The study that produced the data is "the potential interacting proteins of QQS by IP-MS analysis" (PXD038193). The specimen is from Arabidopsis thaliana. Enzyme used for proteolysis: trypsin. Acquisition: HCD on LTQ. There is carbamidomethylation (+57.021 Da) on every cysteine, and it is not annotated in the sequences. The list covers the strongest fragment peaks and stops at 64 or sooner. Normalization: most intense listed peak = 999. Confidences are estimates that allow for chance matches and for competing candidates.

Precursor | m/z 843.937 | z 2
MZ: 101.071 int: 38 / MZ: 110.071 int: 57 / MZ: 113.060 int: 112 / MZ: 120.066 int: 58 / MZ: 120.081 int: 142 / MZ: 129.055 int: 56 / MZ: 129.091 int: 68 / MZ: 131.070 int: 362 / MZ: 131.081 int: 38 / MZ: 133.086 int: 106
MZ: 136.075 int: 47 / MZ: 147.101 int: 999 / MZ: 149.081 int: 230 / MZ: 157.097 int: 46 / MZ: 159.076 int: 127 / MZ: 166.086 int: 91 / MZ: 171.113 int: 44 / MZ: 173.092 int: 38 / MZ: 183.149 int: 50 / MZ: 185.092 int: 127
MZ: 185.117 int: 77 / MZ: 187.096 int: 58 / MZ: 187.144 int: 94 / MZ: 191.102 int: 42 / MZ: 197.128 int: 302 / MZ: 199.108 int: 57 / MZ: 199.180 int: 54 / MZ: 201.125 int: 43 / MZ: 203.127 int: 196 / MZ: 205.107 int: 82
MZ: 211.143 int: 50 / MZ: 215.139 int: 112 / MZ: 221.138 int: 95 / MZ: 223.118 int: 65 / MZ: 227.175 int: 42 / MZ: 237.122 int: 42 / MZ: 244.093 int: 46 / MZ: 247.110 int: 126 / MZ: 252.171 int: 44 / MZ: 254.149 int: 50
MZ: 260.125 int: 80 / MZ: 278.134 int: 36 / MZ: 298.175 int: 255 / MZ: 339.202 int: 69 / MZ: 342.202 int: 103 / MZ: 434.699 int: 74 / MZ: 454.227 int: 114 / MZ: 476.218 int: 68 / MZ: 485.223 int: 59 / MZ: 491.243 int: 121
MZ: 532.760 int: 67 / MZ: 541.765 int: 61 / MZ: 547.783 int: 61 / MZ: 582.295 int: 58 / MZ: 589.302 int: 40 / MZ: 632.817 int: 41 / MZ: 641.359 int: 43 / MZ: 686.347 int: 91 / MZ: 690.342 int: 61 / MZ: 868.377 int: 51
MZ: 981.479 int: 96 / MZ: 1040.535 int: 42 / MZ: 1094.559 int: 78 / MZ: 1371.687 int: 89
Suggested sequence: LTTPSFGDLNHLISAT (90%)
Modified residues: none
Cleavages seen: 7 of 15
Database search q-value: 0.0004
Precursor neutral mass: 1685.859 Da
Cleavage: one end was not made by the enzyme
Order not shown by the fragments: L1-T2, P4-F6, G7-N10, H11-I13
Assigned peaks:
- 110.071: immonium H
- 120.066: y1+
- 120.081: immonium F
- 173.092: y2-H2O+
- 187.144: a2+
- 191.102: y2+
- 197.128: b2-H2O+
- 215.139: b2+
- 260.125: y3-H2O+
- 278.134: y3+
- 298.175: b3-H2O+
- 641.359: y6+
- 686.347: y13++
- 1040.535: y10+
- 1371.687: y13+